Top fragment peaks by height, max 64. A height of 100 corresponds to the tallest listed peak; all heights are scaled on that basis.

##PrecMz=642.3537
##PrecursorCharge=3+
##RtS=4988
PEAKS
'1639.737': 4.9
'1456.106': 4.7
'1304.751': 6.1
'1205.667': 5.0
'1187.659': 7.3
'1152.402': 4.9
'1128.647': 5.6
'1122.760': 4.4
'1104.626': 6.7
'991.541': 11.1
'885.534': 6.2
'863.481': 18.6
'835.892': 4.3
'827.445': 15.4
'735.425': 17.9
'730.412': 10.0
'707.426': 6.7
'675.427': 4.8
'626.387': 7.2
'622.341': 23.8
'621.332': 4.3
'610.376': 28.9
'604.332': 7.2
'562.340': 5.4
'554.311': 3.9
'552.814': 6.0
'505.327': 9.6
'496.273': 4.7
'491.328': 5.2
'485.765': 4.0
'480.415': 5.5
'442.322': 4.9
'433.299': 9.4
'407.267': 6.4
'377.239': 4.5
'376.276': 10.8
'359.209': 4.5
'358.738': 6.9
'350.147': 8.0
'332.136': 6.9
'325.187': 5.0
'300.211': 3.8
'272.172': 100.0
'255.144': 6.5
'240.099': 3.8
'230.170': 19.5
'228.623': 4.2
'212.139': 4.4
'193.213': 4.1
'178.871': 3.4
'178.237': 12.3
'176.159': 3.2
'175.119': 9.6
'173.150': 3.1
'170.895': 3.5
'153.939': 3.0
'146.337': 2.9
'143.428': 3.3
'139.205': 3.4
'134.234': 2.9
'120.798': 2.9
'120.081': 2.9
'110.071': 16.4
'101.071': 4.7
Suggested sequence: [TMT6plex]-FTGSIQQLTVHPDPR
Chance of being right: 99%
Modifications: a TMT 6/10/11-plex tag on the N-terminus; Chemical formula: C83[13C]4H138N23[15N]O25; Theoretical neutral mass: 1924.0370 Da; Mass error: +1.2 ppm; Neutral mass: 1924.039 Da
Peak annotations: 101.071: imm. Q | 110.071: imm. H | 120.081: imm. F | 175.119: y(1) | 230.170: whole tag | 255.144: y(2)-NH3 | 272.172: y(2) | 350.147: HPD internal | 377.239: b(1) | 604.332: b(4)-H2O | 622.341: b(4) | 707.426: a(5) | 735.425: b(5) | 827.445: b(13)^2 | 863.481: b(6) | 991.541: b(7) | 1104.626: b(8) | 1187.659: b(9)-H2O | 1205.667: b(9) | 1304.751: b(10)

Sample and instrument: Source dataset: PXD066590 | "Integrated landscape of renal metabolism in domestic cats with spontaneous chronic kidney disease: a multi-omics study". Taxon: Felis catus. Sample conditions: material: kidney medulla. Enzyme used for proteolysis: trypsin. For these measurements the instrument was Orbitrap Fusion Lumos.